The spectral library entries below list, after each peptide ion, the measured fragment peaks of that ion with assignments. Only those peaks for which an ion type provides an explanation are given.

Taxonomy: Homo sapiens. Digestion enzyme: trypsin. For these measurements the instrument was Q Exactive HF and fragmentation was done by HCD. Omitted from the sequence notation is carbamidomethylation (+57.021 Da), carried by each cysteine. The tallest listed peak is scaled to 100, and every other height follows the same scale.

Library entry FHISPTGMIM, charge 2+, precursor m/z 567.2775
104.053 100 immonium M
110.072 13 immonium H
120.081 73 immonium F
150.059 70 y1
173.129 20 int(IS-CO)
201.123 14 int(IS)
263.143 13 y2
285.135 76 b2
398.218 34 b3
485.252 39 b4
722.360 12 b7-H2O
740.375 58 b7
843.415 11 a8
871.412 48 b8
Confidence: 0.99

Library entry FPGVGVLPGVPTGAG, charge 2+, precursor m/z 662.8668
120.081 33 immonium F
129.066 26 y2-H2O
147.077 20 y2
204.098 16 y3
230.114 8 int(TGA)
238.119 69 int(PTG-H2O)
254.149 36 int(PGV)
256.129 44 int(PTG)
270.181 5 int(GVL)
302.151 5 b3
305.146 17 y4
311.172 22 int(PGVG)
327.166 39 int(PTGA)
367.234 6 int(GVLP)
373.223 9 a4
384.188 8 y5-H2O
401.218 17 b4
402.199 100 y5
410.240 27 int(PGVGV)
523.325 32 int(PGVGVL)
529.314 14 a6
557.308 20 b6
642.398 15 a7
655.341 8 y8
670.391 28 b7
824.464 22 b9
895.537 5 a10
923.534 49 b10
Confidence: 0.99

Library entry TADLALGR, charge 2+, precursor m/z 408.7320
112.087 3 immonium R-NH3
145.097 100 a2
158.093 9 y1-NH3
173.092 38 b2
175.119 25 y1
201.124 11 int(DL-CO)
215.114 10 y2-NH3
229.118 5 int(DL)
232.141 5 y2
288.119 23 b3
300.155 17 int(ADL)
328.198 5 y3-NH3
345.224 15 y3
399.236 5 y4-NH3
416.262 31 y4
529.346 35 y5
644.372 69 y6
715.409 11 y7
Confidence: 0.99

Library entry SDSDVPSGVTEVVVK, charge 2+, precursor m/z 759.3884
129.102 3 y1-H2O
147.113 8 y1
175.071 13 a2
185.056 4 b2-H2O
185.092 5 int(PS)
187.108 9 int(DV-CO)
203.066 65 b2
215.103 3 int(DV)
229.118 5 int(EV)
242.113 4 int(PSG)
246.181 7 y2
272.088 9 b3-H2O
284.124 5 int(SDV-H2O)
290.098 12 b3
300.083 6 int(DSD-H2O)
302.134 12 int(SDV)
318.093 9 int(DSD)
330.166 5 int(VTE)
341.182 15 int(VPSG)
345.250 5 y3
387.114 39 b4-H2O
405.125 71 b4
417.161 4 int(DSDV)
429.235 6 int(VTEV)
442.229 5 int(PSGVT)
444.318 9 y4
476.199 20 a5
486.183 9 b5-H2O
504.194 12 b5
507.795 16 y10^2+
571.272 15 int(PSGVTE)
573.360 4 y5
674.408 9 y6
830.499 8 y8
917.531 11 y9
996.571 4 y10-H2O
1014.583 100 y10
1113.651 3 y11
Confidence: 0.99

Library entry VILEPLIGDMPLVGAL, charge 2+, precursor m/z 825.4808
101.071 21 int(GA-CO)
104.053 25 immonium M
129.066 31 int(GA)
132.102 65 y1
157.097 25 int(VG)
183.149 45 int(PL-CO)
185.165 69 a2
199.181 7 int(IL-CO)
203.139 39 y2
211.144 67 int(PL)
213.160 100 b2
215.139 7 int(LE-CO)
227.175 8 int(IL)
228.134 24 int(VGA)
242.150 6 y3-H2O
243.134 36 int(LE)
260.160 14 y3
310.212 29 int(PLV)
324.228 26 int(PLI)
326.244 45 b3
340.187 12 int(LEP)
342.183 6 int(MPL)
356.218 9 int(ILE)
359.229 18 y4
367.234 16 int(PLVG)
427.292 10 a4
438.271 8 int(PLVGA)
453.271 9 int(ILEP)
455.287 29 b4
496.277 46 int(PLIGD)
552.340 9 b5
569.366 23 y6
627.317 23 int(PLIGDM)
665.424 27 b6
778.508 23 b7
950.557 38 b9
1081.596 44 b10
1291.734 7 b12
Confidence: 0.99